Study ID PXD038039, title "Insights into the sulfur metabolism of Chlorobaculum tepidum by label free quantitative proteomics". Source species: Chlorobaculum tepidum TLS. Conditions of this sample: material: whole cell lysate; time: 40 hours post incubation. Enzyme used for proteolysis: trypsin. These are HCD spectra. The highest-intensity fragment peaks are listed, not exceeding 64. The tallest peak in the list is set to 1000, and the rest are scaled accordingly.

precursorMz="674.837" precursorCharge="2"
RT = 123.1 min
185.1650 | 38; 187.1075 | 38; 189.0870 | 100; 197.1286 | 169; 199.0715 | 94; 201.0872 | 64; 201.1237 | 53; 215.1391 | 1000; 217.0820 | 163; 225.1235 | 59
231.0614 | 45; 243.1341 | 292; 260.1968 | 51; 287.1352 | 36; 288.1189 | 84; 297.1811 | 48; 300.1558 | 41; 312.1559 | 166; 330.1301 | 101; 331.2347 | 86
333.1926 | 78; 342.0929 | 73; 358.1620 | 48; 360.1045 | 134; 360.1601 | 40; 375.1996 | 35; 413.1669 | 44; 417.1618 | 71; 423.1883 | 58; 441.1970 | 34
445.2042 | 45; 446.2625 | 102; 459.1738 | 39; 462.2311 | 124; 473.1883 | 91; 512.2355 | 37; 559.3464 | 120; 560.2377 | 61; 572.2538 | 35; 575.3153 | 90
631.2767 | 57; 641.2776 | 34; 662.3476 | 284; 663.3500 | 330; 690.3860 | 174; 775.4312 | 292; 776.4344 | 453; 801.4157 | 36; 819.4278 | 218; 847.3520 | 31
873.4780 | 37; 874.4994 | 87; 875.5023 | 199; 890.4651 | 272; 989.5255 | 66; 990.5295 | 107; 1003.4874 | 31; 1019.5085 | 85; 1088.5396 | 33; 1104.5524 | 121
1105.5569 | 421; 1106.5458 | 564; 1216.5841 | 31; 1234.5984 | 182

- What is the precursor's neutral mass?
  The neutral mass is 1347.659 Da, from (m/z − 1.00728) × 2.

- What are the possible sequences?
  EISEAEMLDAIK (prob. 0.99)

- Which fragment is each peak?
  215.1391 (a2), 1106.5458 (y10), 243.1341 (b2), 890.4651 (y8), 819.4278 (y7), 690.3860 (y6), 312.1559 (b3-H2O), 217.0820 (internal SE), 559.3464 (y5), 446.2625 (y4), 330.1301 (internal EAE), 189.0870 (internal SE-CO), 199.0715 (internal SE-H2O), 331.2347 (y3), 1019.5085 (y9), 288.1189 (internal SEA), 417.1618 (internal SEAE), 201.0872 (internal EA), 225.1235 (b2-H2O), 201.1237 (internal IS), 260.1968 (y2), 300.1558 (internal LDA), 360.1601 (internal MLD), 512.2355 (b5-H2O), 801.4157 (y7-H2O), 441.1970 (b4-H2O), 641.2776 (b6-H2O), 1088.5396 (y10-H2O)